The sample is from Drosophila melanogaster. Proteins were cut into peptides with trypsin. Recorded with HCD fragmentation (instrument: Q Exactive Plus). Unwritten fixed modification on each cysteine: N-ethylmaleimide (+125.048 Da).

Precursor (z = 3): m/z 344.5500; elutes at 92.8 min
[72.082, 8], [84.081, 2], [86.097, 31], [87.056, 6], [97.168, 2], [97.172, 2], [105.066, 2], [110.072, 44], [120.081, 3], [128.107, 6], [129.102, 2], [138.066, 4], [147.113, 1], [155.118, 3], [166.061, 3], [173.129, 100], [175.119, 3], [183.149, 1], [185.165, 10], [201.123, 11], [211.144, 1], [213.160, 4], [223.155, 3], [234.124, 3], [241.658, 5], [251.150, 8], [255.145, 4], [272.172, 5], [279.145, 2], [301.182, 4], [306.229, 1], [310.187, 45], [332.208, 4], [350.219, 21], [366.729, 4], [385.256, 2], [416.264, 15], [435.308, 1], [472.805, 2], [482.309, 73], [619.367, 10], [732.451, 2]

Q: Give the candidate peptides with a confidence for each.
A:
#1 SIVLHPLPR (prob. 99%)

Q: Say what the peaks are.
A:
72.082 Imm-V
86.097 Imm-L/I
110.072 Imm-H
173.129 a2
175.119 y1
183.149 internal-PL-CO
185.165 internal-IV-CO
201.123 b2
211.144 internal-PL
213.160 internal-IV
223.155 internal-LH-CO
241.658 y4++
251.150 internal-LH
255.145 y2-NH3
272.172 y2
310.187 y5++
350.219 internal-VLH
366.729 y6++
385.256 y3
416.264 y7++
472.805 y8++
482.309 y4
619.367 y5
732.451 y6